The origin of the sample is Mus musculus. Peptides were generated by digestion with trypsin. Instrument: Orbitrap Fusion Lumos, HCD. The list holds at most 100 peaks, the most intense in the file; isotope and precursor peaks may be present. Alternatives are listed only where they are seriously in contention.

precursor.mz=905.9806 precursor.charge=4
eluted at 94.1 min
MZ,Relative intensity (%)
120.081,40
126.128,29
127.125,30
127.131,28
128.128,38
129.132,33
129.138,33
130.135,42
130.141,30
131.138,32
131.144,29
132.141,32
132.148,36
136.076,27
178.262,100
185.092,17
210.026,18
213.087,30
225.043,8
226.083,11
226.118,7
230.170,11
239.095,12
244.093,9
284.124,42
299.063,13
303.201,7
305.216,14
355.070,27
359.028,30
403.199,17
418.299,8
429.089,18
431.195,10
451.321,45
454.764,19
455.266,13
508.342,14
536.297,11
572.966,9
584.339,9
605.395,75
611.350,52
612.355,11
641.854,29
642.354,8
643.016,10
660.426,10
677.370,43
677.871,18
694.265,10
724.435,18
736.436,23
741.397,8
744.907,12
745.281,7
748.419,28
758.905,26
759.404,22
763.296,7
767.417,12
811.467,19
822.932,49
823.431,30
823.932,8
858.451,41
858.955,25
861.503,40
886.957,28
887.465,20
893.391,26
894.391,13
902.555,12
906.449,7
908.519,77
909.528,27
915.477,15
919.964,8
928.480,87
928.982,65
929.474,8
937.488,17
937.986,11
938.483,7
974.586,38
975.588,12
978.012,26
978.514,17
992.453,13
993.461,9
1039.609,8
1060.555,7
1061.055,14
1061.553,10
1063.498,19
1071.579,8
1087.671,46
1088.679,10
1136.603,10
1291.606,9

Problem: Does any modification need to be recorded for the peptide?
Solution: Yes, report a TMTpro tag on the N-terminus, carbamidomethylation on C25 and a TMTpro tag on K26.

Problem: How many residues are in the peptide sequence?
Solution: 26 residues in total.

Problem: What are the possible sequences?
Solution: (+304.21)-ELILEHQDAYQAGTVFPDAFYPSIC(+57.02)K(+304.21)
Confidence: strong, 90%
Lower-ranked matches: n/a

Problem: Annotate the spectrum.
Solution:
451.321 → y1
611.350 → y2
724.435 → y3
811.467 → y4
908.519 → y5
454.764 → y5^2
1071.579 → y6
536.297 → y6^2
660.426 → b3
902.555 → b5
1039.609 → b6
584.339 → b7^2
641.854 → b8^2
677.370 → b9^2
758.905 → b10^2
822.932 → b11^2
858.451 → b12^2
886.957 → b13^2
937.488 → b14^2
1060.555 → b16^2
928.480 → b14-H2O^2
978.012 → b15-H2O^2
185.092 → int. PS
213.087 → int. PD
244.093 → int. QD
284.124 → int. PDA
431.195 → int. FPDA
120.081 → imm F
136.076 → imm Y
305.216 → cleaved tag
126.128 → reporter ion
127.125 → reporter ion
127.131 → reporter ion
128.128 → reporter ion
129.132 → reporter ion
129.138 → reporter ion
130.135 → reporter ion
130.141 → reporter ion
131.138 → reporter ion
131.144 → reporter ion
132.141 → reporter ion
132.148 → reporter ion
455.266 → y5^2 M+1
612.355 → y2 M+1
642.354 → b8^2 M+1
677.871 → b9^2 M+1
759.404 → b10^2 M+1
823.431 → b11^2 M+1
823.932 → b11^2 M+2
858.955 → b12^2 M+1
887.465 → b13^2 M+1
909.528 → y5 M+1
928.982 → b14-H2O^2 M+1
937.986 → b14^2 M+1
938.483 → b14^2 M+2
978.514 → b15-H2O^2 M+1
1061.055 → b16^2 M+1
1061.553 → b16^2 M+2

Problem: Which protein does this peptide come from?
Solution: Phosphatidylinositol-glycan-specific phospholipase D (Gpld1, O70362), residues 51 to 76.

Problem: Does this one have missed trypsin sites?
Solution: Zero.

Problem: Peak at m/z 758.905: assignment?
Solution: The annotation at m/z 758.905 is b10^2, which stands for the first 10 residues (ELILEHQDAY), charge 2+.